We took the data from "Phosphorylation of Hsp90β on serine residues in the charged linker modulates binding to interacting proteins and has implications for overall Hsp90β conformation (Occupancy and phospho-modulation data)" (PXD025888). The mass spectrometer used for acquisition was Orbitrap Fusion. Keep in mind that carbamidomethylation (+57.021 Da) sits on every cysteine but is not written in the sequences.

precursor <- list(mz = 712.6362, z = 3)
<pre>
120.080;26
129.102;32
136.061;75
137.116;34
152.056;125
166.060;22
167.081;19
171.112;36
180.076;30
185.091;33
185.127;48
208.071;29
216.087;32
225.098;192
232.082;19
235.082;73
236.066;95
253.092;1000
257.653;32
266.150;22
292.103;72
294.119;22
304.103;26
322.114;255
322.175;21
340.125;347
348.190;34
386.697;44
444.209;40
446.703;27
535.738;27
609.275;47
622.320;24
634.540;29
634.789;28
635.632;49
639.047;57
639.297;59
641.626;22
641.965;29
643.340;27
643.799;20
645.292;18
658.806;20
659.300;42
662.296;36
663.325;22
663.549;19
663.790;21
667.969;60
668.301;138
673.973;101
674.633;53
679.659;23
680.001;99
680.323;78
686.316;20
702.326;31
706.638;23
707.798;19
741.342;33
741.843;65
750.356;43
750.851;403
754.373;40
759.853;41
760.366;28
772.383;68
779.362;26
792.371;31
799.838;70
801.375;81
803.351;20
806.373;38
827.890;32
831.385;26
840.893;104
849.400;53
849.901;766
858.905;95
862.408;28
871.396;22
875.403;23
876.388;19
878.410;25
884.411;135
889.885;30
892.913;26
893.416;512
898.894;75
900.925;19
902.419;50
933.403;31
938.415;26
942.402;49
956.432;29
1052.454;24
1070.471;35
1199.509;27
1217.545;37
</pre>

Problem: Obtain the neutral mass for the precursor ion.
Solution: 2134.887 Da [(m/z − 1.00728) × 3].

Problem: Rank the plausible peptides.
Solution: DHSPTPSVFNS(+79.97)DEER(+10.01)YR(+10.01)
How sure: near certain
Runners-up: none in contention

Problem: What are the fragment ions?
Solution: 120.080 = Imm-F, 167.081 = internal SP-H2O, 185.091 = internal SP, 185.127 = y1, 225.098 = a2, 235.082 = b2-H2O, 253.092 = b2, 257.653 = y3^2, 322.114 = b3-H2O, 322.175 = y4^2, 340.125 = b3, 348.190 = y2, 386.697 = y5^2, 444.209 = y6^2, 535.738 = y8-H3PO4^2, 609.275 = y9-H3PO4^2, 643.340 = y4, 658.806 = y10-H3PO4^2, 702.326 = y11-H3PO4^2, 706.638 = precursor-H2O^3, 707.798 = y10^2, 750.851 = y12-H3PO4^2, 754.373 = y5-H2O, 772.383 = y5, 799.838 = y12^2, 801.375 = y13-H3PO4^2, 849.901 = y14-H3PO4^2, 889.885 = y14-H2O^2, 893.416 = y15-H3PO4^2, 898.894 = y14^2, 933.403 = y15-H2O^2, 942.402 = y15^2, 956.432 = y7-H3PO4, 1070.471 = y8-H3PO4, 1217.545 = y9-H3PO4

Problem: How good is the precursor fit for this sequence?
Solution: Theoretical m/z 712.6359; mass error +0.4 ppm.

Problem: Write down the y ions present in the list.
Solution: y1, y2, y3, y4, y5, y6, y10, y12, y14 and y15.

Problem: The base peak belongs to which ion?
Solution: m/z 253.092 is labelled b2, which refers to the first 2 residues (DH), charge 1+.

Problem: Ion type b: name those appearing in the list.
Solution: b2 and b3.